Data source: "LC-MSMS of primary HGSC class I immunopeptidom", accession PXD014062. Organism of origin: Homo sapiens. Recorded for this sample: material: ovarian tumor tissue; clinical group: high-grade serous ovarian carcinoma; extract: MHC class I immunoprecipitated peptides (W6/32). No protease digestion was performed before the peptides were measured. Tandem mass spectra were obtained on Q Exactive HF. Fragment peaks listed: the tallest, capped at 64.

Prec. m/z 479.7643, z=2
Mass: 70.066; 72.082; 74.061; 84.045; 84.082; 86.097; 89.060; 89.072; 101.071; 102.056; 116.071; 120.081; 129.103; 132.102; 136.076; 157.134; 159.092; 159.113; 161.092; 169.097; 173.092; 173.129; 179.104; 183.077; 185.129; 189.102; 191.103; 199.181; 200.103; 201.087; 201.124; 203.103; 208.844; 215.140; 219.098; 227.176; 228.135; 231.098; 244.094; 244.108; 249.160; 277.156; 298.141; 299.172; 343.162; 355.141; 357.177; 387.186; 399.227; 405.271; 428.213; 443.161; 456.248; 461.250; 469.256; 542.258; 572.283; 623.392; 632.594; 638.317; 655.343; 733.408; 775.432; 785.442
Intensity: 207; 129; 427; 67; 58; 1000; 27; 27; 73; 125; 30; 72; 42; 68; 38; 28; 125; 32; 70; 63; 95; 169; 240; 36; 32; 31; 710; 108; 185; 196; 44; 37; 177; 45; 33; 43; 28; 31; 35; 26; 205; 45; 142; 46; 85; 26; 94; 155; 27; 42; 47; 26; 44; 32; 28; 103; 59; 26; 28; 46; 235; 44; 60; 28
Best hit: AQVENLITA [almost certain, 99%]
Formula: C41H71N11O15 | Error: +1.0 ppm | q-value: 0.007
Ions assigned:
mz,ion
72.082,V immonium
74.061,T immonium
84.045,E-H2O immonium
86.097,L/I immonium
101.071,Q immonium
102.056,E immonium
173.092,y2-H2O
183.077,b2-NH3
191.103,y2
200.103,b2
299.172,b3
343.162,int(VEN)
357.177,int(QVE)
428.213,b4
456.248,int(VENL)
542.258,b5
638.317,b6-NH3
655.343,b6